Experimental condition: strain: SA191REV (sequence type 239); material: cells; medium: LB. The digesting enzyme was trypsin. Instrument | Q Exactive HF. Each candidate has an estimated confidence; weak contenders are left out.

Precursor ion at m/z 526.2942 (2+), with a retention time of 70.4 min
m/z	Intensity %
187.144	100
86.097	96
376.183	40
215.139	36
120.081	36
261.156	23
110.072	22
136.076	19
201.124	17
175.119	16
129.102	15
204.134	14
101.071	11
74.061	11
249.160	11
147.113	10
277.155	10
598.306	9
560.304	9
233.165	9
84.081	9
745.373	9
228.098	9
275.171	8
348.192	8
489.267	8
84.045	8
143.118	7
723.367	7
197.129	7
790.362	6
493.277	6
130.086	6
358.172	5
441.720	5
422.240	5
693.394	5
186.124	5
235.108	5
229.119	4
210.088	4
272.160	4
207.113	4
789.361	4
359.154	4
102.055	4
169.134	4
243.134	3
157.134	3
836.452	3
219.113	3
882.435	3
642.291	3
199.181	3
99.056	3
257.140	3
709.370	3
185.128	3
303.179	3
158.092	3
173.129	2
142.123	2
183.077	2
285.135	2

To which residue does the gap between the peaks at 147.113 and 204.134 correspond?
Gap 57.021: glycine (G), residue mass 57.021.

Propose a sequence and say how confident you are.
GSTLSIAFAGK [0.99]

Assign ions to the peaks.
147.113: y1+
204.134: y2+
275.171: y3+
422.240: y4+
493.277: y5+
693.394: y7+
129.102: y1-H2O+
130.086: y1-NH3+
186.124: y2-H2O+
489.267: y10-NH3++
228.098: b3-H2O+
272.160: internal-SIA
74.061: immonium T
84.081: immonium K-NH3
86.097: immonium L/I
120.081: immonium F

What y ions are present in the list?
y1, y2, y3, y4, y5 and y7.